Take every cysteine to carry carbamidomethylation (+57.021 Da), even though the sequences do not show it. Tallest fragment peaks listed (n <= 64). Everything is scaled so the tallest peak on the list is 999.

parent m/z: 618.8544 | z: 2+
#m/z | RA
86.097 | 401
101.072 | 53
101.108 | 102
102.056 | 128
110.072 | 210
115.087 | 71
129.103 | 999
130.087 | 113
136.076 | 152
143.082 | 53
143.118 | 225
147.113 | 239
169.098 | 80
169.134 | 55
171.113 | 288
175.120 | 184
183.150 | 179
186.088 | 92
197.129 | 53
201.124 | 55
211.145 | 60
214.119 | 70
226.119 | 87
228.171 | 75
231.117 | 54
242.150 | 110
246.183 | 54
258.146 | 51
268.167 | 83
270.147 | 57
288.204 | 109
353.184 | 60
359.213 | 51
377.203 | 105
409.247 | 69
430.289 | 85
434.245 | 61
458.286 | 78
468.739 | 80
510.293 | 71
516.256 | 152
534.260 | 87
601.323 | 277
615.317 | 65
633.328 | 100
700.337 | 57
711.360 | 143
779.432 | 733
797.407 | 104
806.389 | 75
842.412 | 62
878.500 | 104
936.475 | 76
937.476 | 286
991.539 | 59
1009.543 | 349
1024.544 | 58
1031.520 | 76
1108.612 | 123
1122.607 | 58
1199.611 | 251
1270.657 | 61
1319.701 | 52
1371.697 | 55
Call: KVMVPTATYVK (99%)
PTMs: none
Formula: C57H97N13O15S
Calculated mass: 1235.6948 Da
Precursor error: -0.4 ppm
Bond coverage: 8 of 10
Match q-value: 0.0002
Protein match: Bifunctional protein PaaZ (paaZ, A0ABY3YW07)
Species: Streptomyces rimosus
Residues the ladder does not order: P5-A7
Peak annotations:
147.113: y1
246.183: y2
409.247: y3
510.293: y4
779.432: y7
878.500: y8
1009.543: y9
1108.612: y10
228.171: b2
359.213: b3
458.286: b4
991.539: b9
129.103: y1-H2O
130.087: y1-NH3
211.145: b2-NH3
101.108: a1
430.289: a4
270.147: int(PTA)
534.260: int(PTATY)
633.328: int(PTATYV)
136.076: Imm-Y

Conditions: The sample analysed here came from Streptomyces rimosus subsp. rimosus. Sample conditions: material: cells. The protein sample was treated with trypsin for digestion. Run on Q Exactive HF. Peaks come from MaxQuant's processed lists, in which most multiply charged fragments are given as 1+.